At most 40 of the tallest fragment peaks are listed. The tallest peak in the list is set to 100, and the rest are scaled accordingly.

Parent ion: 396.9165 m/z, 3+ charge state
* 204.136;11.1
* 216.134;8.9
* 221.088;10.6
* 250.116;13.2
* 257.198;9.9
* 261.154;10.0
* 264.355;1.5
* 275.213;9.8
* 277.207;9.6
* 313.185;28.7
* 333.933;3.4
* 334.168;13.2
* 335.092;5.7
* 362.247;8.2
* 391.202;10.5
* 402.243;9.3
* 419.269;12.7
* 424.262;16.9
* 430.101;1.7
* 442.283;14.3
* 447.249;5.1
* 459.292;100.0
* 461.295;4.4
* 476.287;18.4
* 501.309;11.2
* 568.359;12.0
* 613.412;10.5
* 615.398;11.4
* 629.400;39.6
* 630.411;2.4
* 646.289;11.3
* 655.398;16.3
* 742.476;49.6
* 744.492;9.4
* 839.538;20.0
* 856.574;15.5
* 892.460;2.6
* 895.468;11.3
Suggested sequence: IGYILGLPSKK - near certain
Share of listed intensity explained: 41%
Backbone bonds with an ion: 5 of 10
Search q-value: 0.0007
Source protein: DNA-directed RNA polymerase subunit beta' (rpoC, A5FIJ4)
Residues: 124-134
Protein's organism: Flavobacterium johnsoniae
Observed mass: 1187.728 Da
Order not shown by the fragments: I1-I4, G6-L7
Peak identities:
| m/z | ion |
|---|---|
| 257.198 | y2-H2O |
| 275.213 | y2 |
| 362.247 | y3 |
| 459.292 | y4 |
| 501.309 | y9-NH3(2+) |
| 629.400 | y6 |
| 742.476 | y7 |

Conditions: Organism(s): Flavobacterium johnsoniae. Digestion protease: trypsin. Spectra were acquired on timsTOF Pro.